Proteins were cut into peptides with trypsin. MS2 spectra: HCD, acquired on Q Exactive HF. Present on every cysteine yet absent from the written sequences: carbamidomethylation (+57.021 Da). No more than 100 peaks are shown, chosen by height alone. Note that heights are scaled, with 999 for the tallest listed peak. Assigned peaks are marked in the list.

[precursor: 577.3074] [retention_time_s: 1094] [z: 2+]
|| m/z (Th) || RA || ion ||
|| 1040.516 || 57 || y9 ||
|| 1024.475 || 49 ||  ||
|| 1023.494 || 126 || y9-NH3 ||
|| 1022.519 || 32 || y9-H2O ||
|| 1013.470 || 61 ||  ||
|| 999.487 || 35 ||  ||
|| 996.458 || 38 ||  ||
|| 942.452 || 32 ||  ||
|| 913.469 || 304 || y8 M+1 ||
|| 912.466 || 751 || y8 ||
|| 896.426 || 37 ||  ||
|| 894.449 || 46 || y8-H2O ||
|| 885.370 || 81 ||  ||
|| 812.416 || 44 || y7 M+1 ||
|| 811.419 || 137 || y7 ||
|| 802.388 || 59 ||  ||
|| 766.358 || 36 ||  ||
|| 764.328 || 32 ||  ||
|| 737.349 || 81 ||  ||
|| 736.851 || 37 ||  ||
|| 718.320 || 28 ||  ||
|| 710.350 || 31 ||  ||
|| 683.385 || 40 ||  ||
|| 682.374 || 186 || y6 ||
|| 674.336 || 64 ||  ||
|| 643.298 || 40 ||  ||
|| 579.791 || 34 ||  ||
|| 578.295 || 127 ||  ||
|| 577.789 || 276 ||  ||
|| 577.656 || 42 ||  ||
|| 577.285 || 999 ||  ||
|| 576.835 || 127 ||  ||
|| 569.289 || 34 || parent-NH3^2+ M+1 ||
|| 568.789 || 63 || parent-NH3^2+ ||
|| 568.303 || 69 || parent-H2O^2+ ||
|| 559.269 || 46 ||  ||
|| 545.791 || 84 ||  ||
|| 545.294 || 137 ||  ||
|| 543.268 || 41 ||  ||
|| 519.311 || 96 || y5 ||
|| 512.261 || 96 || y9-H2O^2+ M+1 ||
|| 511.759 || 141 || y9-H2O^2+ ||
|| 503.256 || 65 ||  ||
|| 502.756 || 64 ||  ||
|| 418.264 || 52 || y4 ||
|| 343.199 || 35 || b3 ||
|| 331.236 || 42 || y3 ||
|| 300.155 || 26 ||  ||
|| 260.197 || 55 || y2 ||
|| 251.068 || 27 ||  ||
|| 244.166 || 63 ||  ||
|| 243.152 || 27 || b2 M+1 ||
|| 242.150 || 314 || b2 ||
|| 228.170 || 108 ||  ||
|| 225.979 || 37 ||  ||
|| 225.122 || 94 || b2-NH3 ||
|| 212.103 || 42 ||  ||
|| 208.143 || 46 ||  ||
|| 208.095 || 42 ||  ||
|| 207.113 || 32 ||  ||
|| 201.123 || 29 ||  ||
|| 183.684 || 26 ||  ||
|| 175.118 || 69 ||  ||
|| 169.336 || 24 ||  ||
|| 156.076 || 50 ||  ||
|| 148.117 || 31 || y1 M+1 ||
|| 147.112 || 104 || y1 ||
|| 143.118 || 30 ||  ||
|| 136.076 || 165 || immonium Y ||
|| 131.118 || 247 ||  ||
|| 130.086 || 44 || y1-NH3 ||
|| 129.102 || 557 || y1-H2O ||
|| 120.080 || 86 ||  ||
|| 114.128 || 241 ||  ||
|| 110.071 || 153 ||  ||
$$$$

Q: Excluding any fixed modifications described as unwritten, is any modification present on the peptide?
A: No.

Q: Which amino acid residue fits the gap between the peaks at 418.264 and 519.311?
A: Difference 101.047, in line with threonine (T) (residue mass 101.048).

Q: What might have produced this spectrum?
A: {"IQTEYTSALK": 0.99}

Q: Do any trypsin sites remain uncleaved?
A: No missed sites.

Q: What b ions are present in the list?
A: b2 and b3.

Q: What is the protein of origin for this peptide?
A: Uncharacterized protein (F2P81_010141, A0A6A4SUY8), residues 712 to 721 (not unique: other genes encoding it, 2).

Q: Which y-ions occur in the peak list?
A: y1, y2, y3, y4, y5, y6, y7, y8 and y9.